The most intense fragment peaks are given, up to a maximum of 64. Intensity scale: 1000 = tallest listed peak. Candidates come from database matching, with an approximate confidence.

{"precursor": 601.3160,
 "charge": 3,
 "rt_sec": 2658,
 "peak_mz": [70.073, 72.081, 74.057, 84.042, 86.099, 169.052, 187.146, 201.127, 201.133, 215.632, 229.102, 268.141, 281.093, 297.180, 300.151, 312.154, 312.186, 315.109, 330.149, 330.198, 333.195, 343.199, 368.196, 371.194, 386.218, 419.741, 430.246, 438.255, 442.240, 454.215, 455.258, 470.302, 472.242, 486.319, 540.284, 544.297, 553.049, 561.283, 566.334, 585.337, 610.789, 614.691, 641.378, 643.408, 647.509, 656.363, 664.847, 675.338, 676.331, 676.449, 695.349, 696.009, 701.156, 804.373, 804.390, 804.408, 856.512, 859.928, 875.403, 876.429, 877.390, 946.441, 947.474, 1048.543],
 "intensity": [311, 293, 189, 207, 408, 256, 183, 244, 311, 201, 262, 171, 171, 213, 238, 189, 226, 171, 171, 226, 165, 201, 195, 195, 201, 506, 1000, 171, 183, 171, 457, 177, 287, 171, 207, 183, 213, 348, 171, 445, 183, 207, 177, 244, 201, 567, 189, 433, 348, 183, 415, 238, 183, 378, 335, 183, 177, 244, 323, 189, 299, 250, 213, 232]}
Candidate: LTDLAAAVTAAENMPSAR
Match confidence: 90%
Runners-up: n/a
Calculated monoisotopic mass: 1800.9040 Da
Error: +12.3 ppm
Share of listed intensity explained: 29%
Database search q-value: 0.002
Protein match: Uncharacterized protein (D806_063190, A0A2U9PZN2)
Protein's organism: Mycolicibacterium smegmatis
Neutral mass: 1800.926 Da
Fragment matches:
430.246 y4
561.283 y5
675.338 y6
804.373 y7
875.403 y8
946.441 y9
656.363 b7
312.154 b3-H2O
187.146 a2
343.199 internal-AAVT
371.194 internal-DLAA
72.081 imm(V)
86.099 imm(L/I)

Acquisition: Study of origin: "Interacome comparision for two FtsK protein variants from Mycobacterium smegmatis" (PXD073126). The sample was taken from Mycolicibacterium smegmatis MKD8. The study asks which proteins interact with mycobacterial FtsK through its unusual N-terminal extension. Full-length FtsK and an N-terminally truncated FtsK (sFtsK), each C-terminally fused to HaloTag and expressed in Mycobacterium smegmatis, were pulled down with HaloTag beads. Their interactomes were compared by LC-MS/MS in four biological replicates each. Cells at OD600 0.8 were lysed by sonication and subjected to HaloTag magnetic bead pull-down, then on-bead trypsin digestion and STAGE-tip desalting. NanoLC C18 40 min gradient on a Synapt XS, ESI+ ion mobility DDA (HDDDA). Sample details: material: cell lysate; genotype: N-terminally truncated FtsK-HaloTag (sFtsK-HT); time: exponential phase (OD600 about 0.8); extract: HaloTag affinity pull-down, on-bead tryptic digest. The protein sample was treated with trypsin for digestion. The mass spectrometer used for acquisition was Synapt XS.